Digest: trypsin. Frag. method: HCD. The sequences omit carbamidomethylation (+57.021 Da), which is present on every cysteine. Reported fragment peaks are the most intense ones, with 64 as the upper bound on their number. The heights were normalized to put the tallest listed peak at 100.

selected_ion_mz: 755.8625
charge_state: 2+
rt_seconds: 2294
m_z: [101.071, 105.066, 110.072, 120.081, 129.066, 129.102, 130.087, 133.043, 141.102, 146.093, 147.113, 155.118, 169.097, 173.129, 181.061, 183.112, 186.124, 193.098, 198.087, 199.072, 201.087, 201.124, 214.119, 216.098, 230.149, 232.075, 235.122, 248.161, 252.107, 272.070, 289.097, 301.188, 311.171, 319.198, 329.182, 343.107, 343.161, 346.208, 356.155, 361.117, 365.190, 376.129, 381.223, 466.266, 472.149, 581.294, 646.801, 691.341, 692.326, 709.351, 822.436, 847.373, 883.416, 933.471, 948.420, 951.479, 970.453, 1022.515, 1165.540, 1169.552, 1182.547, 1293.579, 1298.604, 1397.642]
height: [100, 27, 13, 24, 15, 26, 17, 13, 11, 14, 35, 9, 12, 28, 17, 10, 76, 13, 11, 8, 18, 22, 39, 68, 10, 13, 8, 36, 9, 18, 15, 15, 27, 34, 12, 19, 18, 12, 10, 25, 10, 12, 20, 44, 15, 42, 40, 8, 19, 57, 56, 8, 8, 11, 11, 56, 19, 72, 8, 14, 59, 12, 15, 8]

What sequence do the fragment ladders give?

In neutral form, the 2+ precursor at m/z 755.8625 has a mass of 1509.710 Da.

y-ion ladder, read starting at the C-terminus, from H2O plus a proton (19.018):
y1 147.113: +128.095 = K
y2 248.161: +101.048 = T
y3 319.198: +71.037 = A
y4 466.266: +147.068 = F
y5 581.294: +115.028 = D
y6 709.351: +128.057 = Q
y7 822.436: +113.085 = L/I
y8 951.479: +129.043 = E
y9 1022.515: +71.036 = A
y10 1182.547: +160.032 = C(+57.02)
y12 1397.642: +215.095 = a gap that may be N + T, or Q + S (this step gives no order)
Subtract the last y ion from the whole peptide (MH+): 113.08 = L/I

b ions read from the N-terminal end; the starting point is a proton (1.007):
b2 201.124: +200.117 = a gap that may be L/I + S, or T + V (this step gives no order)
b3 329.182: +128.058 = Q

From b 201.124, y 1397.642 and the neutral mass: 87.04 = S

Result: LSQCAEIQDFATK, 1509.713 Da (calculated). The ladders do not distinguish L from I.

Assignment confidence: almost certain
What each peak is: 101.07 [immonium Q], 1022.52 [y9], 216.10 [internal SQ], 1182.55 [y10], 709.35 [y6], 951.48 [y8], 822.44 [y7], 466.27 [y4], 581.29 [y5], 646.80 [y11-H2O(2+)], 248.16 [y2], 147.11 [y1], 319.20 [y3], 173.13 [a2], 311.17 [b3-H2O], 129.10 [y1-H2O], 361.12 [internal CAE], 120.08 [immonium F], 201.12 [b2], 343.11 [internal CAE-H2O], 692.33 [y6-NH3], 201.09 [internal AE], 130.09 [y1-NH3], 301.19 [a3], 289.10 [internal QC], 232.08 [internal CA], 133.04 [immonium C(cam)], 376.13 [internal SQC], 1293.58 [y11-NH3], 329.18 [b3], 198.09 [internal SQ-H2O], 933.47 [y8-H2O], 230.15 [y2-H2O], 183.11 [b2-H2O], 691.34 [y6-H2O], 1397.64 [y12]